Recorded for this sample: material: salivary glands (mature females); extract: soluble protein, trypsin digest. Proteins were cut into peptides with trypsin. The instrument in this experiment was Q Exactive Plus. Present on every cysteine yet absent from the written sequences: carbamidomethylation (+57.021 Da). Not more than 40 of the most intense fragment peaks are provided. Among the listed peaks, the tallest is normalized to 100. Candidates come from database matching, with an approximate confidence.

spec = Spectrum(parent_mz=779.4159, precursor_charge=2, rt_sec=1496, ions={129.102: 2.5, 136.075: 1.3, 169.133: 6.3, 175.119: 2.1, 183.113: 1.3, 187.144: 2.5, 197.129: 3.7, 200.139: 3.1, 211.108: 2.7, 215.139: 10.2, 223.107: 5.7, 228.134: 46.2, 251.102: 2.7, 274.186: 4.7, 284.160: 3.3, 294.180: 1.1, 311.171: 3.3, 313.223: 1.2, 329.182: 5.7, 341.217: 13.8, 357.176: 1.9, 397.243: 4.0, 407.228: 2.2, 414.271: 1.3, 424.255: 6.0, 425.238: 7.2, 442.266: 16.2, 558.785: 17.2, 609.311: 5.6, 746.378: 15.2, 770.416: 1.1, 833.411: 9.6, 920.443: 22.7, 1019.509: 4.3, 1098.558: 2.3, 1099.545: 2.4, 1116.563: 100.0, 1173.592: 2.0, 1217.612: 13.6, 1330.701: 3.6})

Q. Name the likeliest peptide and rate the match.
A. LNITPVSSPAQTSSR
Confidence in the match: very high, 99%

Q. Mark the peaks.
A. y(1) +R 175.119 | y(7) 746.378 | y(8) +S 833.411 | y(9) +S 920.443 | y(10) +V 1019.509 | y(11) +P 1116.563 | y(11) 2+ 558.785 | y(12) +T 1217.612 | y(12) 2+ 609.311 | y(13) +I 1330.701 | b(2) +LN 228.134 | b(3) +I 341.217 | b(4) +T 442.266 | y(11)-H2O 1098.558 | y(11)-NH3 1099.545 | b(2)-NH3 211.108 | b(4)-H2O 424.255 | b(4)-NH3 425.238 | a(2) 200.139 | a(3) 313.223 | a(4) 414.271 | prec-H2O 2+ 770.416 | int PV-CO 169.133 | int IT-CO 187.144 | int PV 197.129 | int IT 215.139 | int PVS 284.160 | int NIT-H2O 311.171 | int NIT 329.182

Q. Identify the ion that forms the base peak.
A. m/z 1116.563: y(11), the last 11 residues (PVSSPAQTSSR), charge 1+.